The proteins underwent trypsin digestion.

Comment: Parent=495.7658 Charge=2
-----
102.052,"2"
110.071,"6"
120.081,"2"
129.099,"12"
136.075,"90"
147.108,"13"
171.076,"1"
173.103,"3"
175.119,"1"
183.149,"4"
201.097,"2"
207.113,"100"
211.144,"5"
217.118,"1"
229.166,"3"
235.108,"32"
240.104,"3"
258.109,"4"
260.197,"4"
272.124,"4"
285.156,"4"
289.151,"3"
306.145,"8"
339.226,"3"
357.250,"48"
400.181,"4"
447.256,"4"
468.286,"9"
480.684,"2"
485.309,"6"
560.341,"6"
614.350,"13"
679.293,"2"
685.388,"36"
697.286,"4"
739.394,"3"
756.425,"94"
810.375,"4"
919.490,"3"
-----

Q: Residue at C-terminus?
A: K = lysine.

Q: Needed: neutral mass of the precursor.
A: It is 989.517 Da, since (m/z − 1.00728) × 2 gives that value.

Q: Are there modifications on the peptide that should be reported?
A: None to report.

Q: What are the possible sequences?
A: AYAAEQPLK - almost certain

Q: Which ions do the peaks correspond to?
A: 136.075 = immonium Y | 183.149 = int(PL-CO) | 207.113 = a2 | 211.144 = int(PL) | 235.108 = b2 | 258.109 = int(EQ) | 260.197 = y2 | 272.124 = int(AAE) | 306.145 = b3 | 357.250 = y3 | 400.181 = int(AAEQ) | 468.286 = y4-NH3 | 485.309 = y4 | 614.350 = y5 | 685.388 = y6 | 739.394 = y7-NH3 | 756.425 = y7 | 919.490 = y8

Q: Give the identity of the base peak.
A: m/z 207.113 is assigned as a2, that is, the first 2 residues (AY), charge 1+, minus CO.

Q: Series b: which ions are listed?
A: b2 and b3.